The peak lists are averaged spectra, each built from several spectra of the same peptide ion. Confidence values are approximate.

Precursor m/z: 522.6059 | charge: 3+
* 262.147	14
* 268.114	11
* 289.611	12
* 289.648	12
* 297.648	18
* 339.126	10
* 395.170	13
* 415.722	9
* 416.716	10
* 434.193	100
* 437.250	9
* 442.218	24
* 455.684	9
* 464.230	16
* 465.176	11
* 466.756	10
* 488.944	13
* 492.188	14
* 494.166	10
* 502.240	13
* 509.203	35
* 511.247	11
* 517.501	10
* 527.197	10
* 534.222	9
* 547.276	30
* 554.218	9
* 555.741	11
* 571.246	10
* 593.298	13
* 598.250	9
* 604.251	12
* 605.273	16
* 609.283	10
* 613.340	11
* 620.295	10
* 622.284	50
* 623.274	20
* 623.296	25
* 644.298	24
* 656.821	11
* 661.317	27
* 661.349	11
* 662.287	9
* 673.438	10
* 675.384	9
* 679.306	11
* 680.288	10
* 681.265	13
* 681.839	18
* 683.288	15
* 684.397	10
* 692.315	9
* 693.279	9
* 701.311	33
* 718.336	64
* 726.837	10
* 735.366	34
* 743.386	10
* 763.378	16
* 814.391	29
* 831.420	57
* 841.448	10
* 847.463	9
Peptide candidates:
#1 QEHNLIIGNLGDSR [0.99]
Ions assigned:
262.147 y2
434.193 y4
547.276 y5
661.317 y6
718.336 y7
831.420 y8
509.203 b4
622.284 b5
735.366 b6
644.298 y6-NH3
701.311 y7-NH3
814.391 y8-NH3
415.722 b7-H2O 2+
623.296 b5 isotope

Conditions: Species of origin: Zea mays. The peptide ions were fragmented by CID.